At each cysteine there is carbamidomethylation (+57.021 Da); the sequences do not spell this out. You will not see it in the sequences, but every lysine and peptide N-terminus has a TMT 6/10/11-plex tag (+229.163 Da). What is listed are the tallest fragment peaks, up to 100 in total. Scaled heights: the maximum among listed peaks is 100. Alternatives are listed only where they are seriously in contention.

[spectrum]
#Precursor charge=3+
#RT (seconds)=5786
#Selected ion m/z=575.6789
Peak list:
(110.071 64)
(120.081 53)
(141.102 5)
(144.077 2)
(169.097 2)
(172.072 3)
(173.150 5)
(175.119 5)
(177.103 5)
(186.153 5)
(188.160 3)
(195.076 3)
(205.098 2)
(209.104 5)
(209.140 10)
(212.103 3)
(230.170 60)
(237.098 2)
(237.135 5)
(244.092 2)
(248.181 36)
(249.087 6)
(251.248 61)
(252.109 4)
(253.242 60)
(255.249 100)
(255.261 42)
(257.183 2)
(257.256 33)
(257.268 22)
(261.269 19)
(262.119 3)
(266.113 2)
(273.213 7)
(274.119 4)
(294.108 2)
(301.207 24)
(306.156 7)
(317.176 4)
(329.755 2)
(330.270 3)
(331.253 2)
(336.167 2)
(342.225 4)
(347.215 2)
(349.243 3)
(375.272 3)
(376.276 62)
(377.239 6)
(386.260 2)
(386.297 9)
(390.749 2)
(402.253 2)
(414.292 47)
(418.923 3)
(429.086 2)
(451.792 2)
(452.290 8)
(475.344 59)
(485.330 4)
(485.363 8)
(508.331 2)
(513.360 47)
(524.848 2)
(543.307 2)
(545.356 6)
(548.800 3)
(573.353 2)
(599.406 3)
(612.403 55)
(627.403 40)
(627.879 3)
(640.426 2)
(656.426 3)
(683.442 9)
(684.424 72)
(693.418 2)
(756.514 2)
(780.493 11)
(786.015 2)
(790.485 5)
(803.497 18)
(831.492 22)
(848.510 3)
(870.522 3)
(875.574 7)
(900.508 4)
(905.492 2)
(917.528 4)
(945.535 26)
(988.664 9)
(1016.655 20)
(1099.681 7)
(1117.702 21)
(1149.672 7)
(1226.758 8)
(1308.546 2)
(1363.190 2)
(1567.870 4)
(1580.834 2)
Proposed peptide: ALVNGFNPAHVK 0.99
Modified residues: only the fixed ones
Calculated monoisotopic mass: 1724.0139 Da
Share of listed intensity explained: 56%
Taxon: Cyprinodon variegatus
Stretches of unproven order: none
Fragment assignments: 376.276 (y1), 475.344 (y2), 612.403 (y3), 683.442 (y4), 342.225 (y4^2), 780.493 (y5), 390.749 (y5^2), 301.207 (b1), 414.292 (b2), 513.360 (b3), 627.403 (b4), 684.424 (b5), 831.492 (b6), 945.535 (b7), 273.213 (a1), 386.297 (a2), 485.363 (a3), 599.406 (a4), 656.426 (a5), 803.497 (a6), 141.102 (PA-28 internal), 144.077 (NG-28 internal), 169.097 (PA internal), 172.072 (NG internal), 177.103 (GF-28 internal), 205.098 (GF internal), 209.104 (AH internal), 209.140 (HV-28 internal), 212.103 (NP internal), 237.135 (HV internal), 262.119 (FN internal), 306.156 (PAH internal), 110.071 (imm H), 120.081 (imm F), 230.170 (intact tag)

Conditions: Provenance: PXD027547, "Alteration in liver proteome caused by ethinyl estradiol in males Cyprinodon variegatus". The sample was obtained from Cyprinodon variegatus. The sample: run type: fraction series; material: liver; sex: male; TMT mix: 5 ethinyl estradiol 100 ng/L pools and 5 solvent control (DMSO) pools; time: 7 days exposure. enzyme=trypsin. MS instrument: LTQ Orbitrap Elite.